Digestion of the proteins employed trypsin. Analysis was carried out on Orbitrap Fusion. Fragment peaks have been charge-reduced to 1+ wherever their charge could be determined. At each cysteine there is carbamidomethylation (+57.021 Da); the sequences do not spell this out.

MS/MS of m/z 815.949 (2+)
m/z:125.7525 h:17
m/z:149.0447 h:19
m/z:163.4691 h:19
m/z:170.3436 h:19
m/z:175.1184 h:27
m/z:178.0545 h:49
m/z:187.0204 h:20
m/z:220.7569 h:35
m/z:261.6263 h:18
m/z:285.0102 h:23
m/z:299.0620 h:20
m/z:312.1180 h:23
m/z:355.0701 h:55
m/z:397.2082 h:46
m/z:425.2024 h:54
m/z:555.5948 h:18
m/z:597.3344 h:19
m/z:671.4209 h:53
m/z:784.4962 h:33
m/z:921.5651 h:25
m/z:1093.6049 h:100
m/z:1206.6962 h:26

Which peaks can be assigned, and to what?
  175.1184 y1 +R
  671.4209 y6
  784.4962 y7 +L
  921.5651 y8 +H
  1093.6049 y10 +GD
  1206.6962 y11 +L
  312.1180 b3 +[Gln->pyro-Glu]-QAE
  425.2024 b4 +I
  397.2082 a4

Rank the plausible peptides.
[Gln->pyro-Glu]-QAEILGDHLLNLGVR
ID confidence: 99%

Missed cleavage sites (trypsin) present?
Zero missed sites.

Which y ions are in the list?
y1, y6, y7, y8, y10 and y11.

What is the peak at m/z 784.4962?
The peak at m/z 784.4962 is assigned to y7, which represents the last 7 residues (LLNLGVR), charge 1+.

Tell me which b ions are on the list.
b3 and b4.